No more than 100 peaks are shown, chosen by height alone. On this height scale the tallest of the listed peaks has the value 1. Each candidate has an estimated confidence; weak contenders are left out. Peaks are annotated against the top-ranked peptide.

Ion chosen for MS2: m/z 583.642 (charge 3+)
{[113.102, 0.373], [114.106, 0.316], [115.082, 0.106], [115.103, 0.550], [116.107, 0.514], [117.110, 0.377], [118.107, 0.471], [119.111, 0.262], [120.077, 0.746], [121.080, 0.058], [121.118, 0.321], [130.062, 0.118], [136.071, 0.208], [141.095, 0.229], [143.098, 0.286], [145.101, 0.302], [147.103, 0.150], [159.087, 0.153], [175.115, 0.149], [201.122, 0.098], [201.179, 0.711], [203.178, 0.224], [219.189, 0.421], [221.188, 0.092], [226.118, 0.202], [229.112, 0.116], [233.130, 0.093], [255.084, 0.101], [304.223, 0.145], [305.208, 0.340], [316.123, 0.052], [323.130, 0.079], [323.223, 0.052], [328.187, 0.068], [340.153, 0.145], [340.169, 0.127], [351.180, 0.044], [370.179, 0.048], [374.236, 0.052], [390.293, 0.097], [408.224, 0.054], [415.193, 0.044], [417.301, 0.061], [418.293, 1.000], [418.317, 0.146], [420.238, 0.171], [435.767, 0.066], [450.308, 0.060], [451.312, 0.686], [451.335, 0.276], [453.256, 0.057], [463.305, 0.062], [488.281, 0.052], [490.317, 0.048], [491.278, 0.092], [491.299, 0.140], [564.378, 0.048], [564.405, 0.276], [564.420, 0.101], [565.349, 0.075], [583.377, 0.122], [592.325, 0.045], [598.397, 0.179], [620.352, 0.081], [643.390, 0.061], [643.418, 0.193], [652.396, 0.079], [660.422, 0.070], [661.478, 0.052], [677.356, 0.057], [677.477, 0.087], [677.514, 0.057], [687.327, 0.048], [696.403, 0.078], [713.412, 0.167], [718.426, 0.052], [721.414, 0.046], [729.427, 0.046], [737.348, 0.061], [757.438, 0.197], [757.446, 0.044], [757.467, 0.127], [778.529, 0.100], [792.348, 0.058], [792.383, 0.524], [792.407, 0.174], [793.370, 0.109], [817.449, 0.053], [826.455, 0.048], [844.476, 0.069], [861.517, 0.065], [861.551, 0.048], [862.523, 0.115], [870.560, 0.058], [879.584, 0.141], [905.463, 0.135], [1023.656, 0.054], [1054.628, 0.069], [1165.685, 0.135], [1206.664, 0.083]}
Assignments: 451.312 [y1+ +K[+304.2054]]; 598.397 [y2+ +F]; 713.412 [y3+ +D]; 491.299 [b1+ +[+304.2054]-W]; 677.356 [b3+ +EG]; 792.383 [b4+ +D]; 905.463 [b5+ +I]; 826.455 [y4-H2O+]; 463.305 [a1+]; 113.102 [reporter ion]; 114.106 [reporter ion]; 115.103 [reporter ion]; 116.107 [reporter ion]; 117.110 [reporter ion]; 118.107 [reporter ion]; 119.111 [reporter ion]; 121.118 [reporter ion]
Top candidate: [+304.2054]-WEGDIMDFK[+304.2054]
Reliability: confident, 99%
Explained intensity: 31%
Bonds covered: 7 of 8
Protein: ABC transporter domain-containing protein (Ahy_A08g039361, A0A445BWK1)
Protein's organism: Arachis hypogaea

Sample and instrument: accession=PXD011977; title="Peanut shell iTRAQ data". The sample is from Arachis hypogaea. Conditions of this sample: run type: fraction series; material: shell; extract: high-pH reversed-phase peptide fraction; itraq channels: mixed treatment conditions. Protease: trypsin. The mass spectrometer used for acquisition was TripleTOF 5600.